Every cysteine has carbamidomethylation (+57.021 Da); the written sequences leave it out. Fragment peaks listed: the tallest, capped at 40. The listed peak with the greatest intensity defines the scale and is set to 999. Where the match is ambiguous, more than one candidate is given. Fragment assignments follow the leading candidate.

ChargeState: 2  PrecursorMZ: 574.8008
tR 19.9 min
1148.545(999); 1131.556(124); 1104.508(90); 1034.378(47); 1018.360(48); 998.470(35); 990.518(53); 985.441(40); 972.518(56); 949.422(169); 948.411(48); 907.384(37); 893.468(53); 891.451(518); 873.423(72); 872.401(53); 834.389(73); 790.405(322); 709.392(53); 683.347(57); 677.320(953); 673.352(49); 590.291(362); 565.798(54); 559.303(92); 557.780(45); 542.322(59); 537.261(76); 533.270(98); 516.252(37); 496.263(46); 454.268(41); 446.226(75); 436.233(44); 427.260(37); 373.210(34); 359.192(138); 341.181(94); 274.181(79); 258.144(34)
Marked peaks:
* 533.270 = y5
* 590.291 = y6 +G
* 677.320 = y7 +S
* 790.405 = y8 +L
* 891.451 = y9 +T
* 446.226 = y9++
* 990.518 = y10 +V
* 258.144 = b3 +SAV
* 359.192 = b4 +T
* 559.303 = b6 +LS
* 972.518 = y10-H2O
* 341.181 = b4-H2O
* 454.268 = b5-H2O
* 565.798 = prec-H2O++
Peptide call: SAVTLSGSGDVR
Certainty: 0.99
Precursor mass error: +3.2 ppm | Backbone bonds with an ion: 6 of 11 | Measured neutral mass: 1147.587 Da | Residues whose order the peaks leave open: S1-A2, S8-R12

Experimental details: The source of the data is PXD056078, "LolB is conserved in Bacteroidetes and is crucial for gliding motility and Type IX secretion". The sample material stems from Flavobacterium johnsoniae. Enzyme: trypsin. Note that the instrument was timsTOF Pro.